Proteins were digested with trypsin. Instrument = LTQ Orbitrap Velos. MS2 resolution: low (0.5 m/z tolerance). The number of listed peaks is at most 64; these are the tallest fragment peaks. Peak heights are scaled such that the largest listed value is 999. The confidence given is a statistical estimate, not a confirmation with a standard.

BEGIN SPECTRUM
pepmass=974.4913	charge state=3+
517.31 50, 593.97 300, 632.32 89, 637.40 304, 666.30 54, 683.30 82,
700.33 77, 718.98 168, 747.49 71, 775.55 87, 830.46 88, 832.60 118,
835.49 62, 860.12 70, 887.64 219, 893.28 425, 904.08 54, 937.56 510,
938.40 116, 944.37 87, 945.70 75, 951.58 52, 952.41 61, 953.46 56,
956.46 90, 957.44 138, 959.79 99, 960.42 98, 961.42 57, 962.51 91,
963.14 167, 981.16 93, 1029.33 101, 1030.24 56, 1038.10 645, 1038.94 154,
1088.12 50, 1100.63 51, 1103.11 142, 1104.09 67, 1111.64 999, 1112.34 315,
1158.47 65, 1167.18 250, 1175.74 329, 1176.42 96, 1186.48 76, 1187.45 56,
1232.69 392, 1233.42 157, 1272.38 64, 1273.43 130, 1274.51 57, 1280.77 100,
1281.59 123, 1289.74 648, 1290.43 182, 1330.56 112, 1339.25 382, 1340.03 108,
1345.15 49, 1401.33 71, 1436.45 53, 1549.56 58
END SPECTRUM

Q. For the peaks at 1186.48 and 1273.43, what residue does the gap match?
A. Subtraction gives 86.95, which matches the residue mass of serine (S) (87.03).

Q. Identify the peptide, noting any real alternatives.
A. MIVNNQFNSPINLYSPENVDDTLKR [0.99]

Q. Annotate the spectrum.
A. [(1111.64, "y19^2"), (1289.74, "y22^2"), (1038.10, "y18^2"), (937.56, "y16^2"), (893.28, "y23^3"), (1232.69, "y21^2"), (1339.25, "y23^2"), (1175.74, "y20^2"), (637.40, "y11^2"), (593.97, "y10^2"), (718.98, "y12^2"), (1273.43, "y11"), (832.60, "y14^2"), (1280.77, "y22-H2O^2"), (960.42, "y8"), (981.16, "y17^2"), (632.32, "y5"), (830.46, "b7-NH3"), (775.55, "y13^2"), (944.37, "b8-NH3"), (683.30, "b6-NH3"), (700.33, "b6"), (1186.48, "y10"), (747.49, "y6"), (1274.51, "y11 iso1"), (1187.45, "y10 iso1"), (517.31, "y4"), (1088.12, "b19^2")]

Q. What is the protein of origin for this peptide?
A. Zasp-like motif domain-containing protein (BEMITA_LOCUS5873, A0A9P0CEX5), residues 6 to 30.